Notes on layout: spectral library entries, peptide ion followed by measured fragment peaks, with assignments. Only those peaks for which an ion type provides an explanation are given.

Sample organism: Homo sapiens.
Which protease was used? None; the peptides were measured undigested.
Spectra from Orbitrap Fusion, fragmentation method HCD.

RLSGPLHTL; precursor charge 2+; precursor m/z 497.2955
86.096[18] [immonium L/I]
110.071[100] [immonium H]
112.087[3] [immonium R-NH3]
132.102[3] [y(1)]
233.150[7] [y(2)]
239.114[5] [int HT]
352.198[11] [y(3)-H2O]
370.208[4] [y(3)]
381.224[20] [b(7)(2+)]
386.251[2] [a(4)]
397.220[2] [b(4)-NH3]
414.246[16] [b(4)]
422.743[4] [b(8)-H2O(2+)]
431.749[23] [b(8)(2+)]
465.287[3] [y(4)-H2O]
488.291[53] [precursor-H2O(2+)]
494.273[2] [b(5)-NH3]
511.299[7] [b(5)]
596.388[63] [a(6)]
607.357[3] [b(6)-NH3]
624.383[65] [b(6)]
733.444[6] [a(7)]
761.441[10] [b(7)]
Est. probability: 99%

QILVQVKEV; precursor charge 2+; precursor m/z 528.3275
84.044[17] [immonium E-H2O]
84.081[18] [immonium K-NH3]
86.096[64] [immonium L/I]
101.071[16] [a(1)]
118.086[16] [y(1)]
214.155[34] [a(2)]
224.139[14] [b(2)-H2O]
228.134[15] [int VQ]
229.118[16] [y(2)-H2O]
242.150[19] [b(2)]
337.223[11] [b(3)-H2O]
338.208[13] [b(3)-NH3]
341.218[14] [int LVQ]
375.224[25] [y(3)]
437.276[11] [b(4)-NH3]
460.782[11] [b(8)-H2O(2+)]
474.292[14] [y(4)]
519.322[100] [precursor-H2O(2+)]
564.350[15] [b(5)-H2O]
584.340[12] [y(5)-H2O]
602.351[24] [y(5)]
663.419[9] [b(6)-H2O]
664.406[9] [b(6)-NH3]
701.419[16] [y(6)]
814.502[22] [y(7)]
Est. probability: 99%